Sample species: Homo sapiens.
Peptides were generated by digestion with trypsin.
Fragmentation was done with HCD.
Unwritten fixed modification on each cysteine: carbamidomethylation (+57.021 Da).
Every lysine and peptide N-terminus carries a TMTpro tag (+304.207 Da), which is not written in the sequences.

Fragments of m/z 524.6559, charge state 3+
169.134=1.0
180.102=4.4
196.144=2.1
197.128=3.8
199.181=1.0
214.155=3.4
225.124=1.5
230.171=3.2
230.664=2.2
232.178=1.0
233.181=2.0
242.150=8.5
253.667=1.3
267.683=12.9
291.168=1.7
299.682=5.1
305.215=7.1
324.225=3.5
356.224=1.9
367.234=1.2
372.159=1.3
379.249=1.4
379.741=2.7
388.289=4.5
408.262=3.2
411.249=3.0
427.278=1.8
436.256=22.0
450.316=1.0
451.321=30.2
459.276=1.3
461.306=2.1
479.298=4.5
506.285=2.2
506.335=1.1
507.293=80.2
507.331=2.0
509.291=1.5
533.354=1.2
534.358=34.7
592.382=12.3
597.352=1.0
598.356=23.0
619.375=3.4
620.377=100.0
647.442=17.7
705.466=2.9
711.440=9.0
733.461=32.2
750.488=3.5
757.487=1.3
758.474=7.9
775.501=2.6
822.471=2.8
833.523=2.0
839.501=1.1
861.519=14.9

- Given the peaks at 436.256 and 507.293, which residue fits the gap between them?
  The distance between the peaks is 71.037, which fits the residue mass of alanine (A), 71.037.

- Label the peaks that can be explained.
  - y1 +K, 451.321
- y2 +M(ox), 598.356
- y2++, 299.682
- y3 +I, 711.440
- y3++, 356.224
- y4 +Q, 839.501
- b1 +M, 436.256
- b2 +A, 507.293
- b3 +I, 620.377
- b4 +L, 733.461
- b5 +Q, 861.519
- y2-CH4SO, 534.358
- y2-CH4SO++, 267.683
- y2-NH3++, 291.168
- y3-CH4SO, 647.442
- y3-CH4SO++, 324.225
- y4-CH4SO, 775.501
- y4-NH3, 822.471
- a1, 408.262
- a2, 479.298
- a3, 592.382
- a4, 705.466
- a5, 833.523
- internal-LQ-CO, 214.155
- internal-LQ, 242.150
- whole tag, 305.215

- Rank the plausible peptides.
  MAILQIM(ox)K
Confidence in the match: 0.99

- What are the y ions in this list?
  y1, y2, y3 and y4.